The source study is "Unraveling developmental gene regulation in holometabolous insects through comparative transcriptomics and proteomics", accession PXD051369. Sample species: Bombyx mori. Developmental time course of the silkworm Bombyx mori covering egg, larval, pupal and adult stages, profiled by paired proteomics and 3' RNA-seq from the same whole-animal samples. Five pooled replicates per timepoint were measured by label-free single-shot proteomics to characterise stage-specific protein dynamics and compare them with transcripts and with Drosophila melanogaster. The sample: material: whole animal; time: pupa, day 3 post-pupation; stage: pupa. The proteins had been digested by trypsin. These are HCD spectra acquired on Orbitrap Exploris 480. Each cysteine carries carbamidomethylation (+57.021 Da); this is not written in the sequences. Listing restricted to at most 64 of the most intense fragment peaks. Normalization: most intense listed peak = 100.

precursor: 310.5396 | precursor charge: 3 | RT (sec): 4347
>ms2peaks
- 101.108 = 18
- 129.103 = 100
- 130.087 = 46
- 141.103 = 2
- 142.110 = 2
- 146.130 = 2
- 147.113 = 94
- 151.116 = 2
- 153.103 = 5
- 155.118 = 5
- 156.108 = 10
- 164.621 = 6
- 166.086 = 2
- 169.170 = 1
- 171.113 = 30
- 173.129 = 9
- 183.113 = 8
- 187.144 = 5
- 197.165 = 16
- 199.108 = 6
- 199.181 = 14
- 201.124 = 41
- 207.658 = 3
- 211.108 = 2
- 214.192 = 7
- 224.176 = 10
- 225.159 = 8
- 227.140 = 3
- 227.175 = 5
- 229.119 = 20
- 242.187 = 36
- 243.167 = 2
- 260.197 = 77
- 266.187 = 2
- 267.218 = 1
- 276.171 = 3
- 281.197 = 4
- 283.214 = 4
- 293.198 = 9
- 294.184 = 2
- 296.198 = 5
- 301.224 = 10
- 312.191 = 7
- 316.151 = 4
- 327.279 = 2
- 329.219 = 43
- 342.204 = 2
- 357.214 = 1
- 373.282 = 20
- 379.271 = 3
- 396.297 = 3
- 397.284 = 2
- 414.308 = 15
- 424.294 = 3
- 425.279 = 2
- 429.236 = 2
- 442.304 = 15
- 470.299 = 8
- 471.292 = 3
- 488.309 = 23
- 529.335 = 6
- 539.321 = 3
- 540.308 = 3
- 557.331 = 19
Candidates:
1. KISLDILK (prob. 0.90)
2. KLSLDLLK (prob. 0.05)
Modified residues: none
Formula: C43H80N10O12
Bond coverage: 6 of 7
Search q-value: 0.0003
Measured neutral mass: 928.597 Da
Marked peaks, taking the likeliest candidate:
ion	m/z
y1	147.11
y2	260.20
y3	373.28
y3 2+	187.14
y4	488.31
b2	242.19
b3	329.22
b4	442.30
b5	557.33
y1-H2O	129.10
y1-NH3	130.09
y4-H2O	470.30
b2-H2O	224.18
b2-NH3	225.16
b3-NH3	312.19
b3-H2O 2+	156.11
b4-H2O	424.29
b4-NH3	425.28
b5-H2O	539.32
b5-NH3	540.31
a1	101.11
a2	214.19
a3	301.22
a4	414.31
a5	529.34
internal IS-CO	173.13
internal IS-H2O	183.11
internal IL-CO	199.18
internal IS	201.12
internal IL	227.18
internal LD	229.12
internal SLD	316.15
internal LDI	342.20
internal ISLD	429.24